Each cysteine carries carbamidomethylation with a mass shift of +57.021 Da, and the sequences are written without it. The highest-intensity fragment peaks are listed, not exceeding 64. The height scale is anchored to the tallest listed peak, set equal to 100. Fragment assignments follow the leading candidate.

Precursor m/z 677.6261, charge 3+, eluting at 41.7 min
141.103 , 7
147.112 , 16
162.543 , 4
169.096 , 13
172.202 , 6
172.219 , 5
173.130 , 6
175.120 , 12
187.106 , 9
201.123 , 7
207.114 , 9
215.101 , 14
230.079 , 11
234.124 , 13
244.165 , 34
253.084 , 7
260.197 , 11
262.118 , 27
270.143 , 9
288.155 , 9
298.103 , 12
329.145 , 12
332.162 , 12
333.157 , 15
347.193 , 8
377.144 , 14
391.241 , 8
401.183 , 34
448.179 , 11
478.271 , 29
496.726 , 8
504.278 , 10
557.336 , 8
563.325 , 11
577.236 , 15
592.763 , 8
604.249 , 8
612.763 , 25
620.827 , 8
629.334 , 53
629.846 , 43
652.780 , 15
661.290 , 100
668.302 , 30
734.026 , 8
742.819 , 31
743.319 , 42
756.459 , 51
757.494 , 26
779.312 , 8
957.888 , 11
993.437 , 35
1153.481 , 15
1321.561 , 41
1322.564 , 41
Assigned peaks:
y1: 147.112
y5++: 332.162
y8: 993.437
y9: 1153.481
y9++: 577.236
y10++: 612.763
y11: 1321.561
y11++: 661.290
y12++: 742.819
b2: 215.101
b3: 329.145
y10-NH3++: 604.249
y11-NH3++: 652.780
y16-NH3++: 957.888
a2: 187.106
int NFA: 333.157
int DNF: 377.144
int DNFA: 448.179
y12++ iso1: 743.319
y11 iso1: 1322.564
Likeliest peptide: VDNFAYPACSNENCNKK (99%)
PTMs: only the fixed ones; Molecular formula: C84H127N25O30S2; Backbone bonds with an ion: 9 of 16; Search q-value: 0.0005; Source protein: Replication factor A protein 1 (RFA1, P22336); Location: 478-494; Taxon: Saccharomyces cerevisiae; Precursor neutral mass: 2029.856 Da; Order not fixed by the main ion series: V1-D2, F4-A5, S10-E12, N13-K16

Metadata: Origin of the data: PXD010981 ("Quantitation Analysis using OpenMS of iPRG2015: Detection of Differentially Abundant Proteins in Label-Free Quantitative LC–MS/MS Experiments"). The analysed material came from Saccharomyces cerevisiae. The sample: strain: S288c (ATCC 204508); material: tryptic digest of whole cells with spiked-in protein digests; spike-in mixture: sample 1. For digestion, trypsin was used. How were the spectra acquired? On Q Exactive, using HCD.